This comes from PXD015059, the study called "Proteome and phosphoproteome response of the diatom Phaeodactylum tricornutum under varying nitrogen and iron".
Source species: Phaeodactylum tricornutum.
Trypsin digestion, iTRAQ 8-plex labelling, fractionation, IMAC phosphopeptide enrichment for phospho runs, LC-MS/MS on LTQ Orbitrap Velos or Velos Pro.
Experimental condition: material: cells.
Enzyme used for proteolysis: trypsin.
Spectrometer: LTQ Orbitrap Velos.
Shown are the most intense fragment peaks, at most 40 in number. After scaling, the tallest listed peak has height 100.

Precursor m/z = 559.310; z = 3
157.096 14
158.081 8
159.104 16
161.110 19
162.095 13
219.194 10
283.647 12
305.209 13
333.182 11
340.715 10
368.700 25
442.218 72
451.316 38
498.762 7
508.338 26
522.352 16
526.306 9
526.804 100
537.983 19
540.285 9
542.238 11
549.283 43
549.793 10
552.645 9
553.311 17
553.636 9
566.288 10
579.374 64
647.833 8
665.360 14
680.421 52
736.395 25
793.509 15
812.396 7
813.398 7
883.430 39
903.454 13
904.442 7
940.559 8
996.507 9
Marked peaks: 305.209 (intact tag) | 340.715 (y4++) | 451.316 (y1+) | 522.352 (y2+) | 537.983 (precursor-CH4SO+++) | 553.311 (precursor-H2O+++) | 553.636 (precursor-NH3+++) | 566.288 (b2+) | 579.374 (y3+) | 665.360 (b3+) | 680.421 (y4+) | 736.395 (b4+) | 793.509 (y5+) | 883.430 (b5+) | 996.507 (b6+)
Best candidate: [+304.2054]-NM[+15.9949]VAM[+15.9949]ITGAK[+304.2054]
Reliability: fairly high, 90%
Next best: none
Elemental formula: C57[13C]14H126N18[15N]2O21S2
Monoisotopic mass: 1674.9258 Da
Matched intensity: 42%
Protein match: JmjC domain-containing protein (PHATRDRAFT_bd1741, B7S4D3)
Protein positions: 568-577
Precursor neutral mass: 1674.908 Da